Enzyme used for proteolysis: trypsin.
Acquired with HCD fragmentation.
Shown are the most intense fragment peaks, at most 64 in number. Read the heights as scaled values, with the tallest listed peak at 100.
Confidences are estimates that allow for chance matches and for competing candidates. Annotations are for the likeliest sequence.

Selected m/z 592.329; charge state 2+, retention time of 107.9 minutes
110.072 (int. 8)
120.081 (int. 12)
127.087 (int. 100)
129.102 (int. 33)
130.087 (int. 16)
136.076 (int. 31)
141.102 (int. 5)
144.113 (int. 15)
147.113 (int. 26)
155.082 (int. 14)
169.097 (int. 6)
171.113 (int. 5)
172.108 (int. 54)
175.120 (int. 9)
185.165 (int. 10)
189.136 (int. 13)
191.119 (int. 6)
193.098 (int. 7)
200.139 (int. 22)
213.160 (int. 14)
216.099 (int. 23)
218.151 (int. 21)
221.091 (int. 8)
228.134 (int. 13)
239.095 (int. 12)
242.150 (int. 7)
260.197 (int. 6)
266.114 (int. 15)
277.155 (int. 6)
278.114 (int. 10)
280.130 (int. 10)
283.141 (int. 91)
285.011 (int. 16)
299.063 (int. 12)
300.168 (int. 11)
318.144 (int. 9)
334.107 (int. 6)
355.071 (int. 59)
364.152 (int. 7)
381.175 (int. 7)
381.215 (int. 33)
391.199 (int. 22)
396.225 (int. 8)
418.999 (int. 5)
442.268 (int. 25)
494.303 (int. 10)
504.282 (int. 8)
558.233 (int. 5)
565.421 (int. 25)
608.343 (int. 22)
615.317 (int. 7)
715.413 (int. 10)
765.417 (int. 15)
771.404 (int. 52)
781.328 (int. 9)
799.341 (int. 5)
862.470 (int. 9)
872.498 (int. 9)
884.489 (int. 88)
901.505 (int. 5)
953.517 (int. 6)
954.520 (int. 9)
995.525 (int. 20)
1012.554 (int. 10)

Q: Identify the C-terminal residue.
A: Lysine (K)

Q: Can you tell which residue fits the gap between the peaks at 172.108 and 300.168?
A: A residue mass of 128.059, that of glutamine (Q), matches the observed gap of 128.060.

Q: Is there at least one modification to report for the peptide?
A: Yes. Modification(s): carbamylation on the N-terminus.

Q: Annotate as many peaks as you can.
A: 129.102 is y1-18 | 130.087 is y1-17 | 136.076 is Imm-Y | 144.113 is a1 | 147.113 is y1 | 172.108 is b1 | 200.139 is y2-18 | 218.151 is y2 | 228.134 is internal NI | 242.150 is internal QL | 277.155 is internal LY | 278.114 is internal YN | 283.141 is b2-17 | 300.168 is b2 | 381.215 is y3 | 391.199 is internal LYN | 396.225 is b3-17 | 494.303 is y4 | 504.282 is internal LYNI | 608.343 is y5 | 771.404 is y6 | 884.489 is y7 | 995.525 is y8-17 | 1012.554 is y8

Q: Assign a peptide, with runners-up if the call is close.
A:
1. [Carbamyl]-KQLYNIYAK [99%]

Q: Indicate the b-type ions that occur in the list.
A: b1 and b2.

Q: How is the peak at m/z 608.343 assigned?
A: mz=608.343; ion=y5; description=the last 5 residues (NIYAK), charge 1+

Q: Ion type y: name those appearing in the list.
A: y1, y2, y3, y4, y5, y6, y7 and y8.